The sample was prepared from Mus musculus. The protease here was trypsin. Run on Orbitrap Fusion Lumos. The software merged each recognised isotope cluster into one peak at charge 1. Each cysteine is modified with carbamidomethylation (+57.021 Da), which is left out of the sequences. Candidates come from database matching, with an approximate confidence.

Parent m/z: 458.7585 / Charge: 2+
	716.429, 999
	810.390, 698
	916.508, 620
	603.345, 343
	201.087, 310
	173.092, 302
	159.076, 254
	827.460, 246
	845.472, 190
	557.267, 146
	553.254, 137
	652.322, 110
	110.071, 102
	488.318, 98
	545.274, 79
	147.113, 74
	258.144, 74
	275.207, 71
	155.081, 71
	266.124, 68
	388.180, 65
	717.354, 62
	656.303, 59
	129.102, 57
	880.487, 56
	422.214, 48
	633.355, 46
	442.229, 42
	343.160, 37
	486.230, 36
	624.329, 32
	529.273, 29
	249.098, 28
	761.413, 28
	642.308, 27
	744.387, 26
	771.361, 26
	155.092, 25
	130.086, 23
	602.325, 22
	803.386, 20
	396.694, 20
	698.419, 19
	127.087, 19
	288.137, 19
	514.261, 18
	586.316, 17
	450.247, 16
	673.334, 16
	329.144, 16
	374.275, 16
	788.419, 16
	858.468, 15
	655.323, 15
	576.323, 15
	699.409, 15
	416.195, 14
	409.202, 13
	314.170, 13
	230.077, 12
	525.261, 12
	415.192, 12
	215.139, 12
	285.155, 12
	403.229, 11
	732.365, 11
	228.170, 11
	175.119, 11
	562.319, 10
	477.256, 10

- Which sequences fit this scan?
  1. AEIDNVKK, 0.99

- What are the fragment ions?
  y(6) 716.43
precursor 916.51
y(5) 603.35
b(2) 201.09
a(2) 173.09
y(7)-H2O 827.46
y(7) 845.47
y(4) 488.32
y(1) 147.11
y(2) 275.21
y(1)-H2O 129.10
internal IDNV 442.23
internal IDN 343.16
b(6) 642.31
y(1)-NH3 130.09
y(6)-H2O 698.42
y(5)-NH3 586.32
precursor-NH3^2 450.25
internal DNV 329.14
y(3) 374.28
b(3) 314.17
internal DN 230.08
internal VK 228.17

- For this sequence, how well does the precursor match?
  Error -0.1 ppm vs. calculated m/z 458.7585.